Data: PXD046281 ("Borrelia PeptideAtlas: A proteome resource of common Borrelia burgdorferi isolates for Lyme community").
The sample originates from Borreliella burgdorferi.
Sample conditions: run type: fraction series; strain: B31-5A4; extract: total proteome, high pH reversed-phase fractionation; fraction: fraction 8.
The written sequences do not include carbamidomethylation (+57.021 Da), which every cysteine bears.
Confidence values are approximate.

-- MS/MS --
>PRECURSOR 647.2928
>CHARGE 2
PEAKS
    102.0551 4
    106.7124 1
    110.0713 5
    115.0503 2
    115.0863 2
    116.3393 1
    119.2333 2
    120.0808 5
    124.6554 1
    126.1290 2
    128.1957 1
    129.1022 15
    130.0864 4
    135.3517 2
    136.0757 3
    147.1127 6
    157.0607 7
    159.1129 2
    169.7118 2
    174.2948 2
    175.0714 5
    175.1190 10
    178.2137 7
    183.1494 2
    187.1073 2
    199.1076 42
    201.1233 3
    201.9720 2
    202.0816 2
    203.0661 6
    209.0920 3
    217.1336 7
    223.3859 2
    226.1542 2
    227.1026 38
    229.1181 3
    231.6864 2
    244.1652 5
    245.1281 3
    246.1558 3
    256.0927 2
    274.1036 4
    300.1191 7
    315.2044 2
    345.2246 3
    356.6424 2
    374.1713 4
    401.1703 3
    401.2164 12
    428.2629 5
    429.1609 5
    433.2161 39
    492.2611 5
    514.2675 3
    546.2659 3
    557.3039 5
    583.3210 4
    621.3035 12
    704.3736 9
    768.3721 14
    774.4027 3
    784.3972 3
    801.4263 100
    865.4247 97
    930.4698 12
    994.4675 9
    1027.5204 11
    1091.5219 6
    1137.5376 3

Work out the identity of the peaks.
y1 +R at 175.1190 | y2 +A at 246.1558 | y3 +V at 345.2246 | y4 +M(ox) at 492.2611 | y5 +E at 621.3035 | y6 +F at 768.3721 | y7 +P at 865.4247 | y7++ at 433.2161 | y8 +E at 994.4675 | y9 +P at 1091.5219 | y9++ at 546.2659 | b2 +SD at 203.0661 | b3 +P at 300.1191 | b4 +E at 429.1609 | y4-CH4SO at 428.2629 | y5-CH4SO at 557.3039 | y6-CH4SO at 704.3736 | y7-CH4SO at 801.4263 | y7-CH4SO++ at 401.2164 | y8-CH4SO at 930.4698 | y9-CH4SO at 1027.5204 | y9-CH4SO++ at 514.2675 | a2 at 175.0714 | a4 at 401.1703 | int. EPF at 374.1713 | immonium E at 102.0551 | immonium F at 120.0808

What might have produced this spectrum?
SDPEPFEM(ox)VAR
How sure: 99%